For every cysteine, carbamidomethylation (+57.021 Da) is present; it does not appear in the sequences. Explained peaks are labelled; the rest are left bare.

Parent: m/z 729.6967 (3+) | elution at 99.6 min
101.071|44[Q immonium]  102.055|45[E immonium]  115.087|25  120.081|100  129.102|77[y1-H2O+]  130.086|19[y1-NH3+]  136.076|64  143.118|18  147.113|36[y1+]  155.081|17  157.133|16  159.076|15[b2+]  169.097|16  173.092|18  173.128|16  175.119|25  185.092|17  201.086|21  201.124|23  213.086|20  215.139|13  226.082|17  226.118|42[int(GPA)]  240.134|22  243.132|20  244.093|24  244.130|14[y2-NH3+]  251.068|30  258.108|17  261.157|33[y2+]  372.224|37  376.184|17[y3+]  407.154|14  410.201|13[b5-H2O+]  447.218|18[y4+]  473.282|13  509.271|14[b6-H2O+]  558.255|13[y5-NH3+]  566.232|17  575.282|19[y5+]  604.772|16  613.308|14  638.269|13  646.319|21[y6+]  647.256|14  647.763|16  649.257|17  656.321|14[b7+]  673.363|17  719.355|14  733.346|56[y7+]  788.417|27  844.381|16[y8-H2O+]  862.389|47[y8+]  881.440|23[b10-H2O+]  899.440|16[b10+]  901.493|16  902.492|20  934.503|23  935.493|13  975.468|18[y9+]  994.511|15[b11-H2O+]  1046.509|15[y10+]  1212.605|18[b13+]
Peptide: TGPATVEVGSIEALESAQADNK
Certainty: firm
Formula: C91H151N25O37
Precursor error: -0.9 ppm
Share of listed intensity explained: 45%
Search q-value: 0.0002
Protein match: Protein disulfide-isomerase (D9Q98_003710, A0A9D4YZ20)
Protein's organism: Chlorella vulgaris
Stretches of unproven order: T1-G2, P3-E7, V8-S10, I11-E12

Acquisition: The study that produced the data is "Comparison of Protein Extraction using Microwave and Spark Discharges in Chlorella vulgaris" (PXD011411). The sample was sourced from Chlorella vulgaris. Sample conditions: material: whole cells; treatment: spark discharge; extract: pellet; time: directly processed. Digestion protease: trypsin. The instrument was Q Exactive, and the fragmentation method was HCD.